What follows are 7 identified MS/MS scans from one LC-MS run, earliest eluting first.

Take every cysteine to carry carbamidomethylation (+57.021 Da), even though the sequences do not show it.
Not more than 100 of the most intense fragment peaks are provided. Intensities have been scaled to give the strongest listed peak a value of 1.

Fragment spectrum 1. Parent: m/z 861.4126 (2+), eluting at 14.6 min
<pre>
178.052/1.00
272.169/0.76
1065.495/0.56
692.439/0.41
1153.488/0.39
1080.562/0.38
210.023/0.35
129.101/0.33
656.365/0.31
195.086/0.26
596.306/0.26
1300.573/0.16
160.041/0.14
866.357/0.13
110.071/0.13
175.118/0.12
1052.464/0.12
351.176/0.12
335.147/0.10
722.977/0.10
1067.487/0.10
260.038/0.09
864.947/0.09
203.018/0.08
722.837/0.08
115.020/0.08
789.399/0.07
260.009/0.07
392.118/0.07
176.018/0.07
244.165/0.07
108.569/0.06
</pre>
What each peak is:
m/z 175.118: y1 +R
m/z 335.147: y2 +C
m/z 866.357: y7
m/z 1052.464: y9 +SV
m/z 1153.488: y10 +T
m/z 1300.573: y11 +F
m/z 110.071: H immonium
Proposed peptide: VKGHFTSVTAETECR
Confidence: fairly confident, 90%
Other candidates: n/a
Formula: C72H116N22O25S | Share of listed intensity explained: 16% | Species: Streptomyces coelicolor | Order taken from the database: V1-H4, S7-V8, T9-E13

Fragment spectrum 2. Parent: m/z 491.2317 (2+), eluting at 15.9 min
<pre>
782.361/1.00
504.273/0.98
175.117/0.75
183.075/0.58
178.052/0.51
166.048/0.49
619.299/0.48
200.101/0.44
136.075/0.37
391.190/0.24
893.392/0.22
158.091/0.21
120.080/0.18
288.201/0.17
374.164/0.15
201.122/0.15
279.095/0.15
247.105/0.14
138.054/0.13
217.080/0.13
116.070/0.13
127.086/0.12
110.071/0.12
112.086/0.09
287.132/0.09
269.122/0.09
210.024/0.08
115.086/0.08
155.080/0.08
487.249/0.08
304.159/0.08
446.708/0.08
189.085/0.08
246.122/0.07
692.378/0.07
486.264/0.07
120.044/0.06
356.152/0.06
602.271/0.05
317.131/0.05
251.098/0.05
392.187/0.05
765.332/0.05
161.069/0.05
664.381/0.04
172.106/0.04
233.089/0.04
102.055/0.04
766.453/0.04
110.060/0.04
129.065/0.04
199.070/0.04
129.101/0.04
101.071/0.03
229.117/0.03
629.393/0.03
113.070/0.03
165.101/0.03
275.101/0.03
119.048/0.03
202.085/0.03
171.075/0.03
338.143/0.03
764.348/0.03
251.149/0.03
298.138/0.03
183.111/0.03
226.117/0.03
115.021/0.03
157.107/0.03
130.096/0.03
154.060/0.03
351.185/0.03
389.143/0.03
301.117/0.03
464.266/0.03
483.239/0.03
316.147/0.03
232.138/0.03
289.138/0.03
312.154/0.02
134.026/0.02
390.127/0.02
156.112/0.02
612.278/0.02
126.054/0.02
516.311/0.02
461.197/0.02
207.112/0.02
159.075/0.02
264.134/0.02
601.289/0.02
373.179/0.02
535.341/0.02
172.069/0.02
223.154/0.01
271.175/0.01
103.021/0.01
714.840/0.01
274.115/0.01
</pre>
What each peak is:
m/z 175.117: y1 +R
m/z 304.159: y2 +E
m/z 391.190: y3 +S
m/z 504.273: y4 +L
m/z 619.299: y5 +D
m/z 782.361: y6 +Y
m/z 200.101: b2 +AQ
m/z 157.107: y1-H2O
m/z 158.091: y1-NH3
m/z 287.132: y2-NH3
m/z 373.179: y3-H2O
m/z 374.164: y3-NH3
m/z 486.264: y4-H2O
m/z 487.249: y4-NH3
m/z 601.289: y5-H2O
m/z 602.271: y5-NH3
m/z 764.348: y6-H2O
m/z 765.332: y6-NH3
m/z 893.392: y7-NH3
m/z 446.708: y7-H2O(2+)
m/z 183.075: b2-NH3
m/z 172.106: a2
m/z 183.111: int(LS-H2O)
m/z 189.085: int(SE-CO)
m/z 199.070: int(SE-H2O)
m/z 201.122: int(LS)
m/z 217.080: int(SE)
m/z 229.117: int(DL)
m/z 251.098: int(YD-CO)
m/z 279.095: int(YD)
m/z 298.138: int(DLS-H2O)
m/z 316.147: int(DLS)
m/z 101.071: Q immonium
m/z 102.055: E immonium
m/z 112.086: R-NH3 immonium
m/z 136.075: Y immonium
Proposed peptide: AQYDLSER
Confidence: confident, 99%
Other candidates: n/a
Formula: C41H64N12O16 | Share of listed intensity explained: 64% | Species: Streptomyces coelicolor | Order taken from the database: A1-Q2

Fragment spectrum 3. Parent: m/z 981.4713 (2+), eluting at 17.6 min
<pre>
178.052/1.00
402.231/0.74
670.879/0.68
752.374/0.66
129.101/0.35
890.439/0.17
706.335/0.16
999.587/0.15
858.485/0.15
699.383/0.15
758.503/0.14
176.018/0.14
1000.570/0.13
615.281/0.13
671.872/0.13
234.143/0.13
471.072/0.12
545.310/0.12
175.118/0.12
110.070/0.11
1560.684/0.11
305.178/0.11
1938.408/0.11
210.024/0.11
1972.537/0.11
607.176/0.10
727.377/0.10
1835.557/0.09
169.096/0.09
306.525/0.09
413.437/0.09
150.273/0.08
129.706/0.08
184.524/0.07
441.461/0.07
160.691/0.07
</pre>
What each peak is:
m/z 234.143: y2 +SK
m/z 305.178: y3 +A
m/z 402.231: y4 +P
m/z 727.377: b7
m/z 890.439: b8 +Y
m/z 615.281: b11(2+) +HDS
m/z 129.101: y1-H2O
m/z 1560.684: y15-H2O
m/z 706.335: b13-H2O(2+)
m/z 699.383: a7
m/z 110.070: H immonium
Proposed peptide: LRNANSAYHDSVTMPASK
Confidence: fairly confident, 90%
Other candidates: n/a
Formula: C82H132N26O28S | Share of listed intensity explained: 32% | Species: Streptomyces coelicolor | Order taken from the database: L1-A7, H9-S11, V12-M14, S17-K18

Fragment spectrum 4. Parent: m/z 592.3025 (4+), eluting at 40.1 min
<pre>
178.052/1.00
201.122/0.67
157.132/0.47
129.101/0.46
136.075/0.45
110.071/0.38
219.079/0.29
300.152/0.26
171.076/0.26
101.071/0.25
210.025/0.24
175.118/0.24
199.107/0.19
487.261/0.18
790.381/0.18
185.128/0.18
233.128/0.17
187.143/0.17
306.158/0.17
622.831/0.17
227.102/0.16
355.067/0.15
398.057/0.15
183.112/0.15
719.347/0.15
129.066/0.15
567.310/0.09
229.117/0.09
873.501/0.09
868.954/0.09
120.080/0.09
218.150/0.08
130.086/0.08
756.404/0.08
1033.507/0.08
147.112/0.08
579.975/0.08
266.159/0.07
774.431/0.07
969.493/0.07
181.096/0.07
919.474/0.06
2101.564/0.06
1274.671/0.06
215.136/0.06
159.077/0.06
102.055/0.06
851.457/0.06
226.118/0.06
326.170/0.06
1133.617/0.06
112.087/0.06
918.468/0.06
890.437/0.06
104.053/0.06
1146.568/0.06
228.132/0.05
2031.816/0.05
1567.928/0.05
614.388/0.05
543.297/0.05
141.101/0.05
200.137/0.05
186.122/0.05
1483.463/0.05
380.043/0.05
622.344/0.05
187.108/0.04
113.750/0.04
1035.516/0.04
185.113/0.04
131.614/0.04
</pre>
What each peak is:
m/z 175.118: y1 +R
m/z 306.158: y2 +M
m/z 719.347: y6
m/z 790.381: y7 +A
m/z 918.468: y8 +K
m/z 1033.507: y9 +D
m/z 1274.671: y11 +KL
m/z 868.954: y15(2+)
m/z 185.128: b2 +AL
m/z 300.152: b3 +D
m/z 157.132: a2
m/z 226.118: int(GAP)
m/z 326.170: int(PEV)
m/z 101.071: Q immonium
m/z 102.055: E immonium
m/z 104.053: M immonium
m/z 110.071: H immonium
m/z 112.087: R-NH3 immonium
m/z 919.474: y8 iso1
Proposed peptide: ALDMAGAPEVHKLDKAGQVEMR
Confidence: fairly confident, 90%
Other candidates: n/a
Formula: C100H168N30O32S2 | Share of listed intensity explained: 29% | Species: Streptomyces coelicolor | Order taken from the database: A1-L2, M4-A7, P8-H11, K12-L13, G17-E20

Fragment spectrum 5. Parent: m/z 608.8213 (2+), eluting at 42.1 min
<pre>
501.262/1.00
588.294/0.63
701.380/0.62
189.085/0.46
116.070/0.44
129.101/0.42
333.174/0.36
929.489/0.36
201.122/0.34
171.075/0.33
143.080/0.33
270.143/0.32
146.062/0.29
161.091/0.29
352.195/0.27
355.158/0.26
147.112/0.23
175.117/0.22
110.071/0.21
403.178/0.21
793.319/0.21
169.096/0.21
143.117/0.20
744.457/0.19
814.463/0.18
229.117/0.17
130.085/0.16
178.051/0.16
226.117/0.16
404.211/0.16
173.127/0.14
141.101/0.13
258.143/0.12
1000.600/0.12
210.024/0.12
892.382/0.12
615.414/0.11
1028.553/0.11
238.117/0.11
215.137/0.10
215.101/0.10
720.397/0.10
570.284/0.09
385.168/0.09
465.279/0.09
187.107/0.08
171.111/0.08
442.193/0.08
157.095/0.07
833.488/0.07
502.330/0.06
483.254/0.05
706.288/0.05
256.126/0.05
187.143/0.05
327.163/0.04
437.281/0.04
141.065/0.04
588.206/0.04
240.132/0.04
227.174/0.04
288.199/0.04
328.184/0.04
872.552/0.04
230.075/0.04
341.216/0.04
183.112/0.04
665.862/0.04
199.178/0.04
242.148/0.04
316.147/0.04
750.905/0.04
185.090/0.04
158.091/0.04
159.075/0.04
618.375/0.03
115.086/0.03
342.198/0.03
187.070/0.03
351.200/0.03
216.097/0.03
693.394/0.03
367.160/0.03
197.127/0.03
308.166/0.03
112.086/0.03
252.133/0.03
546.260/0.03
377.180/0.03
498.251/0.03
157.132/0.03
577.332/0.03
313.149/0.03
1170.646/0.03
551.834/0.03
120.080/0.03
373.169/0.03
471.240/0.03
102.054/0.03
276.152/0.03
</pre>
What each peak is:
m/z 147.112: y1 +K
m/z 276.152: y2 +E
m/z 333.174: y3 +G
m/z 404.211: y4 +A
m/z 501.262: y5 +P
m/z 588.294: y6 +S
m/z 701.380: y7 +L
m/z 814.463: y8 +I
m/z 929.489: y9 +D
m/z 1028.553: y10 +V
m/z 189.085: b2 +ST
m/z 403.178: b4 +VD
m/z 129.101: y1-H2O
m/z 130.085: y1-NH3
m/z 258.143: y2-H2O
m/z 316.147: y3-NH3
m/z 483.254: y5-H2O
m/z 570.284: y6-H2O
m/z 171.075: b2-H2O
m/z 270.143: b3-H2O
m/z 385.168: b4-H2O
m/z 498.251: b5-H2O
m/z 161.091: a2
m/z 141.101: int(PA-CO)
m/z 157.095: int(SP-CO)
m/z 159.075: int(GE-CO)
m/z 169.096: int(PA)
m/z 173.127: int(TV-CO)
m/z 183.112: int(TV-H2O)
m/z 185.090: int(SP)
m/z 187.070: int(GE)
m/z 187.107: int(VD-CO)
m/z 199.178: int(IL-CO)
m/z 201.122: int(TV)
m/z 215.101: int(VD)
m/z 226.117: int(PAG)
m/z 227.174: int(IL)
m/z 229.117: int(DI)
m/z 238.117: int(SPA-H2O)
m/z 256.126: int(SPA)
m/z 313.149: int(SPAG)
m/z 328.184: int(VDI)
m/z 342.198: int(DIL)
m/z 355.158: int(PAGE)
m/z 102.054: E immonium
Proposed peptide: STVDILSPAGEK
Confidence: confident, 99%
Other candidates: n/a
Formula: C52H89N13O20 | Share of listed intensity explained: 64% | Species: Streptomyces coelicolor | Order taken from the database: S1-T2

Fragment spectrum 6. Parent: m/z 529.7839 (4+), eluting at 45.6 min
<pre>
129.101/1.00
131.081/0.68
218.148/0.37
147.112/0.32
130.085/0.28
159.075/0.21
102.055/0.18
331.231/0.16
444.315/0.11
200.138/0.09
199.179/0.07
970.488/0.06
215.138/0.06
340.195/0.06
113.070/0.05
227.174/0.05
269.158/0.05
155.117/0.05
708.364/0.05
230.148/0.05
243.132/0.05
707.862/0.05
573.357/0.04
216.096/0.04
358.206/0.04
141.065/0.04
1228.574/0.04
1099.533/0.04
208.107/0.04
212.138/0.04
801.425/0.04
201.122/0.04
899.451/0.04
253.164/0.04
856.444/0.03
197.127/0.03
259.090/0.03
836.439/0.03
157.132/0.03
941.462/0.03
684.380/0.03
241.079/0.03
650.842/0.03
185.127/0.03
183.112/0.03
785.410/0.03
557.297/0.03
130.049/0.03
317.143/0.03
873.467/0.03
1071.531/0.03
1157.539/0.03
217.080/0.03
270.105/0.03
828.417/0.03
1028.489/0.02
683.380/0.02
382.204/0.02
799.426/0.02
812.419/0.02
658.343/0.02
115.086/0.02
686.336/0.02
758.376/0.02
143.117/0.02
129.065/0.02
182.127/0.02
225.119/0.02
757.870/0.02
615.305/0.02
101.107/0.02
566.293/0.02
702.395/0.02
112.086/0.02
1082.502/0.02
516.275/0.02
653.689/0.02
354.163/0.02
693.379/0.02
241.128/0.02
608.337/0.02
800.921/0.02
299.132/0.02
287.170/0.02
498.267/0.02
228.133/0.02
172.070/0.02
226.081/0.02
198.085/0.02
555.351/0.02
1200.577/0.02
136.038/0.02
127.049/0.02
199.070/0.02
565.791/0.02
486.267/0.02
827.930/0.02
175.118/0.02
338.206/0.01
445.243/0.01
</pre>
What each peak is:
m/z 147.112: y1 +K
m/z 218.148: y2 +A
m/z 331.231: y3 +L
m/z 444.315: y4 +L
m/z 573.357: y5 +E
m/z 702.395: y6 +E
m/z 873.467: y8 +GN
m/z 800.921: y14(2+)
m/z 836.439: y15(2+) +A
m/z 159.075: b2 +SA
m/z 216.096: b3 +G
m/z 317.143: b4 +T
m/z 516.275: b6 +KA
m/z 565.791: b11(2+)
m/z 650.842: b13(2+) +LG
m/z 707.862: b14(2+) +N
m/z 129.101: y1-H2O
m/z 130.085: y1-NH3
m/z 200.138: y2-H2O
m/z 201.122: y2-NH3
m/z 555.351: y5-H2O
m/z 827.930: y15-NH3(2+)
m/z 141.065: b2-H2O
m/z 198.085: b3-H2O
m/z 299.132: b4-H2O
m/z 498.267: b6-H2O
m/z 131.081: a2
m/z 129.065: int(AG)
m/z 157.132: int(LA-CO)
m/z 172.070: int(GN)
m/z 185.127: int(LA)
m/z 199.070: int(SE-H2O)
m/z 199.179: int(LL-CO)
m/z 212.138: int(TK-H2O)
m/z 215.138: int(EL-CO)
m/z 217.080: int(SE)
m/z 225.119: int(EL-H2O)
m/z 227.174: int(LL)
m/z 230.148: int(TK)
m/z 241.079: int(EE-H2O)
m/z 243.132: int(EL)
m/z 259.090: int(EE)
m/z 269.158: int(GTK-H2O)
m/z 287.170: int(GTK)
m/z 358.206: int(AGTK)
m/z 486.267: int(SELR)
m/z 101.107: K immonium
m/z 102.055: E immonium
m/z 112.086: R-NH3 immonium
m/z 566.293: b11(2+) iso1
m/z 708.364: b14(2+) iso1
Proposed peptide: SAGTKASELRELGNEELLAK
Confidence: confident, 99%
Other candidates: n/a
Formula: C89H154N26O33 | Share of listed intensity explained: 78% | Species: Streptomyces coelicolor | Order taken from the database: S1-A2, S7-E11

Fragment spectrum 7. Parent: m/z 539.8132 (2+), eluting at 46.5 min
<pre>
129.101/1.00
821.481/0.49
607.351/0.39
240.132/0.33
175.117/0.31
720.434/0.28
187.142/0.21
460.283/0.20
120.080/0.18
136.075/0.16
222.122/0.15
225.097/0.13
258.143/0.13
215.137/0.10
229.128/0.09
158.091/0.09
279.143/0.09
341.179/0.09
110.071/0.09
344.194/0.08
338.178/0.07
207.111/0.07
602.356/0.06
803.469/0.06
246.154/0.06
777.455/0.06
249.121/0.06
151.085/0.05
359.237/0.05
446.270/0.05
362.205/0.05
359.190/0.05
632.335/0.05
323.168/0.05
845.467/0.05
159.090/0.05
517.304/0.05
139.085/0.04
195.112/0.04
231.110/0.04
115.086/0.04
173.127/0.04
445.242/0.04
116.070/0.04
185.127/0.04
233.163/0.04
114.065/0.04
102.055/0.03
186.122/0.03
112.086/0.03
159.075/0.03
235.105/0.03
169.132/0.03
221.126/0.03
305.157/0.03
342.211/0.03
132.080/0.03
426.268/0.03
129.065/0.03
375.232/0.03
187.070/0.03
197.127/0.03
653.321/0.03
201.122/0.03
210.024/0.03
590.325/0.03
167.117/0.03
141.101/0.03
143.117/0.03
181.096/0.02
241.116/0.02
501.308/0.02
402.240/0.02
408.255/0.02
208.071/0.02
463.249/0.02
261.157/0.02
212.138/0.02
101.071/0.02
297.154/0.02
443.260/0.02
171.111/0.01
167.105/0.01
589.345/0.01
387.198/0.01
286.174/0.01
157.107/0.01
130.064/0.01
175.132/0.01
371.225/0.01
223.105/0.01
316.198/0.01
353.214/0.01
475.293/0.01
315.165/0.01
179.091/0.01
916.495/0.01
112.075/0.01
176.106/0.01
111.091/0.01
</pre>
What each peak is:
m/z 175.117: y1 +R
m/z 246.154: y2 +A
m/z 359.237: y3 +I
m/z 460.283: y4 +T
m/z 607.351: y5 +F
m/z 720.434: y6 +L
m/z 821.481: y7 +T
m/z 475.293: y8(2+) +K
m/z 258.143: b2 +EK
m/z 359.190: b3 +T
m/z 157.107: y1-H2O
m/z 158.091: y1-NH3
m/z 229.128: y2-NH3
m/z 342.211: y3-NH3
m/z 443.260: y4-NH3
m/z 589.345: y5-H2O
m/z 590.325: y5-NH3
m/z 803.469: y7-H2O
m/z 402.240: y7-H2O(2+)
m/z 240.132: b2-H2O
m/z 241.116: b2-NH3
m/z 341.179: b3-H2O
m/z 102.055: a1
m/z 185.127: int(IA)
m/z 187.142: int(TL-CO)
m/z 197.127: int(TL-H2O)
m/z 215.137: int(TL)
m/z 221.126: int(FT-CO)
m/z 231.110: int(FT-H2O)
m/z 233.163: int(LF-CO)
m/z 249.121: int(FT)
m/z 261.157: int(LF)
m/z 286.174: int(TIA)
m/z 344.194: int(TLF-H2O)
m/z 362.205: int(TLF)
m/z 463.249: int(TLFT)
m/z 112.086: R-NH3 immonium
m/z 120.080: F immonium
Proposed peptide: EKTLFTIAR
Confidence: confident, 99%
Other candidates: n/a
Formula: C49H83N13O14 | Share of listed intensity explained: 53% | Species: Streptomyces coelicolor | Order taken from the database: none

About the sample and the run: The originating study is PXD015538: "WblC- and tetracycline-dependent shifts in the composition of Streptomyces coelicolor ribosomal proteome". The specimen is from Streptomyces coelicolor A3(2). YEME cultures treated with 0.25 µg/ml tetracycline for 2 h; 70S ribosomes purified by sucrose gradient, urea denatured, reduced, alkylated, trypsin digested, C18 cleaned; nanoLC C18 100 min gradient, Q Exactive HCD, label-free quantification in MaxQuant. Recorded for this sample: strain: A3(2); material: 70S ribosome fraction; genotype: wblC deletion mutant; treatment: tetracycline; dose: 0.25 µg/ml; time: 2 h. Cleavage enzyme: trypsin. Fragmentation: HCD; instrument: Q Exactive.